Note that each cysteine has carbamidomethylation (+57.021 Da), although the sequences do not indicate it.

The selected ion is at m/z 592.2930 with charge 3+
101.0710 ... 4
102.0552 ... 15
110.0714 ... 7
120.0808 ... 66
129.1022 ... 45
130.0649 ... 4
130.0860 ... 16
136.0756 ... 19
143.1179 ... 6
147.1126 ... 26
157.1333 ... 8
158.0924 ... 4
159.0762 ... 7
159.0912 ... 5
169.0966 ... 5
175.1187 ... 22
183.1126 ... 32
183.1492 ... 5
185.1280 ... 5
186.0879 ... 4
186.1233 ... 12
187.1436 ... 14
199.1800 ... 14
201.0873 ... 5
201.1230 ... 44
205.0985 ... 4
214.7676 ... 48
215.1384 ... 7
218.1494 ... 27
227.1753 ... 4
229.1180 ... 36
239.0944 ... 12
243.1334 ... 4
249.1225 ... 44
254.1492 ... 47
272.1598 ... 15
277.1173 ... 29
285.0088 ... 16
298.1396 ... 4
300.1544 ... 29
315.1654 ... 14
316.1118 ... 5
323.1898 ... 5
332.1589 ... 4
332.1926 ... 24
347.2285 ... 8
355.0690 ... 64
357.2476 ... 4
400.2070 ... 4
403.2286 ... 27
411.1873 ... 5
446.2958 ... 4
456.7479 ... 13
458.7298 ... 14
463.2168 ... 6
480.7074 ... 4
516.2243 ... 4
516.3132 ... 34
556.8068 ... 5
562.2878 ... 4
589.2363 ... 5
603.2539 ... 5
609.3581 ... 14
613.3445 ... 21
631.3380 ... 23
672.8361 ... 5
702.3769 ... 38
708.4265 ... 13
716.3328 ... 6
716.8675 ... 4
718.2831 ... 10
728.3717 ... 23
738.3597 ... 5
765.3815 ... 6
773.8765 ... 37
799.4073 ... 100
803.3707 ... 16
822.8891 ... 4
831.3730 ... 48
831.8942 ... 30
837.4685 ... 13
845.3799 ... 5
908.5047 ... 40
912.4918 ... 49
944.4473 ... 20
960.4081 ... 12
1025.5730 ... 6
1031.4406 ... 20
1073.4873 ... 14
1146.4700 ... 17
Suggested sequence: LDAMRDELEADLANAK (99%)
PTMs: none
Elemental formula: C73H123N21O28S
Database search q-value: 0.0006
Measured neutral mass: 1773.857 Da
Marked peaks: imm(E) at 102.0552, y1-18 at 129.1022, y1-17 at 130.0860, y1 at 147.1126, a2 at 201.1230, y2 at 218.1494, b2 at 229.1180, a3 at 272.1598, b3 at 300.1544, y3-17 at 315.1654, EAD internal at 316.1118, y3 at 332.1926, y4 at 403.2286, y5 at 516.3132, y6 at 631.3380, y12^2 at 672.8361, y7 at 702.3769, y13^2 at 738.3597, y14^2 at 773.8765, b8 at 944.4473, b9 at 1073.4873

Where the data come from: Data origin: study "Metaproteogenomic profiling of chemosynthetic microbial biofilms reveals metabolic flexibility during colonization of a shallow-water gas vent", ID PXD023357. Enzymatic digestion was performed using trypsin.